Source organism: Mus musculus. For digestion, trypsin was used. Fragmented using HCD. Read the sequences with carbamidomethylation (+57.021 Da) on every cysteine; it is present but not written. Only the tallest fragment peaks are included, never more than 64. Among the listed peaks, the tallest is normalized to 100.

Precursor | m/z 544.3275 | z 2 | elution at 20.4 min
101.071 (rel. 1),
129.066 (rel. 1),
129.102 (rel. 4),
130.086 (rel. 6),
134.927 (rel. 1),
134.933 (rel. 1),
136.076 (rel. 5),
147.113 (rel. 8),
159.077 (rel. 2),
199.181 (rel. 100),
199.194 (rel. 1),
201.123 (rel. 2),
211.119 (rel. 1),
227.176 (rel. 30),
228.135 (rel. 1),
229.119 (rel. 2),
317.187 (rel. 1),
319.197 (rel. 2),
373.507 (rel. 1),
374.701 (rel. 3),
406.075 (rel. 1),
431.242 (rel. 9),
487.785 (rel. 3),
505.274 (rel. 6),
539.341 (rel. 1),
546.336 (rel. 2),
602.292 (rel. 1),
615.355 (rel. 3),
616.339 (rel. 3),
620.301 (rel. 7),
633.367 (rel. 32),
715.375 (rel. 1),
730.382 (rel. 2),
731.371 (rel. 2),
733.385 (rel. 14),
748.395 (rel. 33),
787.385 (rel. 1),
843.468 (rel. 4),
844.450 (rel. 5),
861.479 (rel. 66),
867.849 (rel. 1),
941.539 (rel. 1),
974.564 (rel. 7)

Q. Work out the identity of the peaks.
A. 147.113 = y1+ +K | 319.197 = y3+ +AT | 546.336 = y5+ +AR | 633.367 = y6+ +S | 317.187 = y6++ | 748.395 = y7+ +D | 374.701 = y7++ | 861.479 = y8+ +L | 431.242 = y8++ | 974.564 = y9+ +I | 487.785 = y9++ | 227.176 = b2+ +LI | 941.539 = b9+ | 129.102 = y1-H2O+ | 130.086 = y1-NH3+ | 615.355 = y6-H2O+ | 616.339 = y6-NH3+ | 730.382 = y7-H2O+ | 731.371 = y7-NH3+ | 843.468 = y8-H2O+ | 844.450 = y8-NH3+ | 199.181 = a2+ | 159.077 = int. SA | 201.123 = int. LD-CO | 229.119 = int. LD

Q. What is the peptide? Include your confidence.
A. LILDSARATK (confident)

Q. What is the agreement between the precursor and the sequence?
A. Referenced to the computed m/z of 544.3271, the error is +0.7 ppm.

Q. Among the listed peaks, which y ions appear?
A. y1, y3, y5, y6, y7, y8 and y9.